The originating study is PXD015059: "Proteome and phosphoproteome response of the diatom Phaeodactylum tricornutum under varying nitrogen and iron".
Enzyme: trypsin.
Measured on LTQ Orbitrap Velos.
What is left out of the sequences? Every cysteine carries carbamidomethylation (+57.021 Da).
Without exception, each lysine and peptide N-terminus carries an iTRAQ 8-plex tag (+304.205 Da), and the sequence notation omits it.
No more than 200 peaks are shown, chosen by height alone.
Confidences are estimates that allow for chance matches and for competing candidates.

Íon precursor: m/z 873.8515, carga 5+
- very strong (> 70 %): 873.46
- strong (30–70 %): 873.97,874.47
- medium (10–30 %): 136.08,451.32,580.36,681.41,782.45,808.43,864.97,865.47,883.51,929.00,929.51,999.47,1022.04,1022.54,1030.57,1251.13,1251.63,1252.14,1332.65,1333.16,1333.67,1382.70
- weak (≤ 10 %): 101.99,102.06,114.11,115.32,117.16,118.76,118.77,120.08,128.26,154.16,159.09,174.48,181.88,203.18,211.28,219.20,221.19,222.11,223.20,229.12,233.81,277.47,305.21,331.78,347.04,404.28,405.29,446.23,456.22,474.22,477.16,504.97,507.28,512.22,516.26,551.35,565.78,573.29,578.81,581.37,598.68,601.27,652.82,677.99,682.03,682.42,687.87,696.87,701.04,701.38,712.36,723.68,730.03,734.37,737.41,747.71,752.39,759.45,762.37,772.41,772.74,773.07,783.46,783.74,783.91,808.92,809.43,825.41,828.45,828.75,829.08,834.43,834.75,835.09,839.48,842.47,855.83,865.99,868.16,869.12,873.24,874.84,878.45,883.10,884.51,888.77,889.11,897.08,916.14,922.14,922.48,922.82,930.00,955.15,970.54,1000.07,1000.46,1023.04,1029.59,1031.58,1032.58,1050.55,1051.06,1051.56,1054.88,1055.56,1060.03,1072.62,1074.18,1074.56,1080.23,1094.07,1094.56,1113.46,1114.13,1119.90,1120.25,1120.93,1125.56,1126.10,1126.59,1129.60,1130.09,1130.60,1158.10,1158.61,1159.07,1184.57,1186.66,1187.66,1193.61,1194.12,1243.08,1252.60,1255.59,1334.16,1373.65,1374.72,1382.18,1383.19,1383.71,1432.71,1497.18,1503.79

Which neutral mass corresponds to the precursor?
M = (m/z − 1.00728) × 5 = 4364.221 Da.

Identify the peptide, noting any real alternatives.
1. VFGEM[+15.9949]DPSKIQWGSAGADYVVESTGVFTTTEK [confident, 99%]

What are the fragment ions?
- immonium E, 102.06
- tag reporter, 114.11
- immonium Y, 136.08
- immonium W, 159.09
- VE internal, 229.12
- intact tag, 305.21
- b1, 404.28
- y1, 451.32
- y6-NH3 2+, 507.28
- b2, 551.35
- y2, 580.36
- y3, 681.41
- y10 2+, 687.87
- b4, 737.41
- y11 2+, 752.39
- y4, 782.45
- y4 M+1, 783.46
- b9 2+, 808.43
- b9 2+ M+1, 808.92
- b9 2+ M+2, 809.43
- b10 2+, 864.97
- b10 2+ M+1, 865.47
- y5, 883.51
- y5 M+1, 884.51
- b11 2+, 929.00
- b11 2+ M+1, 929.51
- b11 2+ M+2, 930.00
- b6, 999.47
- b12 2+, 1022.04
- b12 2+ M+1, 1022.54
- b12 2+ M+2, 1023.04
- y6, 1030.57
- y6 M+1, 1031.58
- y6 M+2, 1032.58
- b13 2+, 1050.55
- b13 2+ M+1, 1051.06
- b13 2+ M+2, 1051.56
- b14 2+, 1094.07
- b15 2+, 1129.60
- b16 2+, 1158.10
- y8, 1186.66
- y8 M+1, 1187.66
- b17 2+, 1193.61
- b17 2+ M+1, 1194.12
- b18 2+, 1251.13
- b18 2+ M+1, 1251.63
- b18 2+ M+2, 1252.14
- b19 2+, 1332.65
- b19 2+ M+1, 1333.16
- b19 2+ M+2, 1333.67
- b19 2+ M+3, 1334.16
- y10, 1374.72
- b20 2+, 1382.18
- y11, 1503.79

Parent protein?
Glyceraldehyde-3-phosphate dehydrogenase (GapC4, Q2TSX2), residues 77 to 108.